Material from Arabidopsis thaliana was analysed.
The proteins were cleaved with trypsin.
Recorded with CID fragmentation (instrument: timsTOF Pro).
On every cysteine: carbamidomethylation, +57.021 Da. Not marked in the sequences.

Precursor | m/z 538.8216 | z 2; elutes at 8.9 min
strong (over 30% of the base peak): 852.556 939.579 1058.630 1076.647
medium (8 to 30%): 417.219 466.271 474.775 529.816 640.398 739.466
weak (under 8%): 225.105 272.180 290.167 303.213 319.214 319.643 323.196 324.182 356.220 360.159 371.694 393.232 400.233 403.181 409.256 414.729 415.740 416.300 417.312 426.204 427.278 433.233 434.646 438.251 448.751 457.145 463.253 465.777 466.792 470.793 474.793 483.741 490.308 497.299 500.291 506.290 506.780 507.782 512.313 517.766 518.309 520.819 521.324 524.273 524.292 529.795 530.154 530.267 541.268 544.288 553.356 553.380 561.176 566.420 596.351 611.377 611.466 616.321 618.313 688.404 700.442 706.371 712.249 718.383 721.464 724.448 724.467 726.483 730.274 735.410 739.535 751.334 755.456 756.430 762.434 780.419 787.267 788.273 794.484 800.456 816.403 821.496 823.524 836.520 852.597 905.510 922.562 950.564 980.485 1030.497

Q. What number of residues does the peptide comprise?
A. 9 residues.

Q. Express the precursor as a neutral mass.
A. 1075.629 Da, which is the difference m/z − 1.00728 multiplied by 2.

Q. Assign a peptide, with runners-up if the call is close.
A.
1. HSLVSHLRK - 99%

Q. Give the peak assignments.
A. {"1076.647": "precursor", "852.556": "y7", "939.579": "y8", "529.816": "precursor-H2O++", "739.466": "y6", "640.398": "y5", "922.562": "y8-NH3", "524.292": "b5", "465.777": "b8++", "721.464": "y6-H2O", "303.213": "y2", "416.300": "y3", "553.356": "y4", "756.430": "b7-H2O"}

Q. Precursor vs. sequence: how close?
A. Theoretical m/z 538.8198; mass error +3.3 ppm.